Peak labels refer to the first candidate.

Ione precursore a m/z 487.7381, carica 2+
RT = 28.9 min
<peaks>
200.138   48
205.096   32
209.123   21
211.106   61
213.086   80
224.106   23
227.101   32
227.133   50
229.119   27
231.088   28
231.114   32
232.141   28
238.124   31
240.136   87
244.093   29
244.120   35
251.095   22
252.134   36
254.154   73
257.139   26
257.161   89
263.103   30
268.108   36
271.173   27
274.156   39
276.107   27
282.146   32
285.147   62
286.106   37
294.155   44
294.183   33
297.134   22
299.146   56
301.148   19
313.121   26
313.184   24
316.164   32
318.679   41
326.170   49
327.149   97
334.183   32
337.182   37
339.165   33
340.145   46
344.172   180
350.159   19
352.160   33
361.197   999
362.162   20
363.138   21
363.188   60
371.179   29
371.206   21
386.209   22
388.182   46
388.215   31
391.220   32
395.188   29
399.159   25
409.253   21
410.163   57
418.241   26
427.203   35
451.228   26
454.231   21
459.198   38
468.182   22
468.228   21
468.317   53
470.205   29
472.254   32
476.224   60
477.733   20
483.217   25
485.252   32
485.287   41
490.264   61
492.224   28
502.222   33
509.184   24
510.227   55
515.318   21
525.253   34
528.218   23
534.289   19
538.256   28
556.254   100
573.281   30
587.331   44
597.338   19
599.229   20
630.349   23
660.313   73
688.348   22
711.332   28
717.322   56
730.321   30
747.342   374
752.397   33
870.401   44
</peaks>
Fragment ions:
y2: 361.197
y3: 476.224
y4: 573.281
y5: 660.313
y6: 747.342
y2-NH3: 344.172
y3-NH3: 459.198
y4-NH3: 556.254
y6-NH3: 730.321
b2-NH3: 211.106
a2: 200.138
Match: NISSPDWR (0.99)
Neutral mass: 973.462 Da | Residues whose order the peaks leave open: N1-I2, W7-R8

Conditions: This one is from Arabidopsis thaliana. Enzymatic digestion was performed using trypsin. Instrument | maXis.